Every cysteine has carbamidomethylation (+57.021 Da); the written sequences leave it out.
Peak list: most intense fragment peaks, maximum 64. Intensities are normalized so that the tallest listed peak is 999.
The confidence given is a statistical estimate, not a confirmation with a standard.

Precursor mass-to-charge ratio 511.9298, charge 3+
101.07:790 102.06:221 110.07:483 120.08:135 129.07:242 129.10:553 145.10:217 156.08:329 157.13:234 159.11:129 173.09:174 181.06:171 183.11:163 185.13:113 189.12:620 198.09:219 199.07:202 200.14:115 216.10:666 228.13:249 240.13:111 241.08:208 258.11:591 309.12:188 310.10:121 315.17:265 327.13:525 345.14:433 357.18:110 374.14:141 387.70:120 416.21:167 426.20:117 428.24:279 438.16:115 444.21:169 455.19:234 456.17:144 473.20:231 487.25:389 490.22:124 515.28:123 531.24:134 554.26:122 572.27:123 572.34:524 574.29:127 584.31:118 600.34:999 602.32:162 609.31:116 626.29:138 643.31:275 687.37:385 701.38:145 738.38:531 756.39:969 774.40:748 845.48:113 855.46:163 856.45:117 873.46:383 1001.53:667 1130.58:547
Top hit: TAKDALSSVQESQVA 0.99
Formula: C63H108N18O26 | Monoisotopic mass: 1532.7682 Da | Explained intensity: 52% | Bonds covered: 11 of 14 | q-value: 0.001 | Protein match: Apolipoprotein C-III (APOC3, P02656) | Organism: Homo sapiens | Order not shown by the fragments: T1-A2, K3-D4, V14-A15
Peak identities: 102.06 = Imm-E, 145.10 = a_2, 173.09 = b_2, 189.12 = y_2, 315.17 = internal AKD, 327.13 = internal QES-H2O, 345.14 = internal QES, 357.18 = internal VQE, 387.70 = b_8^2, 416.21 = b_4, 444.21 = internal SVQE, 473.20 = internal QESQ, 487.25 = b_5, 572.34 = a_6, 600.34 = b_6, 609.31 = b_12^2, 643.31 = y_6-H2O, 687.37 = b_7, 756.39 = b_8-H2O, 774.40 = b_8, 845.48 = a_9, 855.46 = b_9-H2O, 856.45 = b_9-NH3, 873.46 = b_9, 1001.53 = b_10, 1130.58 = b_11

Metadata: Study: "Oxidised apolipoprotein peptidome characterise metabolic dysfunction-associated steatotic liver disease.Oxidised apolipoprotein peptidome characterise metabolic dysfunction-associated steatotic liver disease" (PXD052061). Sampled organism(s): Homo sapiens. Sample conditions: material: serum. No enzymatic digestion preceded the measurement of these peptides. The mass spectrometer used for acquisition was Q Exactive.